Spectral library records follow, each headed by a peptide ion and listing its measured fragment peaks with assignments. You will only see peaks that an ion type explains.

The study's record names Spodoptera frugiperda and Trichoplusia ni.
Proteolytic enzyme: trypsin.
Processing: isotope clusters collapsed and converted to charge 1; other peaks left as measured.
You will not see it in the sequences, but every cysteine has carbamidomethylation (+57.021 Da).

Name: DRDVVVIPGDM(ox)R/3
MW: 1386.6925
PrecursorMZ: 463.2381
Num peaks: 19
158.093 44 y1-17
175.119 195 y1
258.156 635 y2-64
270.108 108 internal PGD
322.153 246 y2
373.183 67 y3-64
387.163 83 b3
430.204 135 y4-64
469.203 50 b4-17
486.231 160 b4
494.203 133 y4
527.258 999 y5-64
557.304 175 a5
585.299 667 b5
591.255 824 y5
656.373 575 a6
684.367 812 b6
769.459 123 a7
797.454 79 b7
Estimated confidence: 99%

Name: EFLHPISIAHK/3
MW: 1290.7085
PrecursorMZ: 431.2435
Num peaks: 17
110.072 999 imm. H
120.081 637 imm. F
129.102 374 y1-18
130.086 245 y1-17
147.113 400 y1
185.128 98 internal IA
209.103 233 internal AH
223.155 128 internal LH-28
235.119 93 internal HP
249.124 74 a2
251.150 419 internal LH
266.161 152 y2-18
284.171 204 y2
355.209 211 y3
509.250 211 b4-18
555.325 198 y5
765.460 333 y7
Estimated confidence: 99%

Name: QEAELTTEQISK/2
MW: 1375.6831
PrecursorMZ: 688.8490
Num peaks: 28
129.102 320 y1-18
130.086 163 y1-17
147.113 300 y1
201.087 999 internal EA
216.134 160 y2-18
230.113 504 a2
234.145 785 y2
240.098 509 b2-18
241.081 410 b2-17
258.108 587 b2
311.135 194 b3-18
312.119 685 b3-17
329.145 196 b3
347.228 318 y3
359.156 212 internal TEQ
440.176 244 b4-18
441.161 308 b4-17
458.261 155 y4-17
475.287 257 y4
553.258 161 b5-18
604.330 225 y5
705.377 475 y6
806.424 948 y7
884.398 159 b8-18
919.509 549 y8
1012.456 354 b9-18
1048.551 211 y9
1119.589 397 y10
Estimated confidence: 99%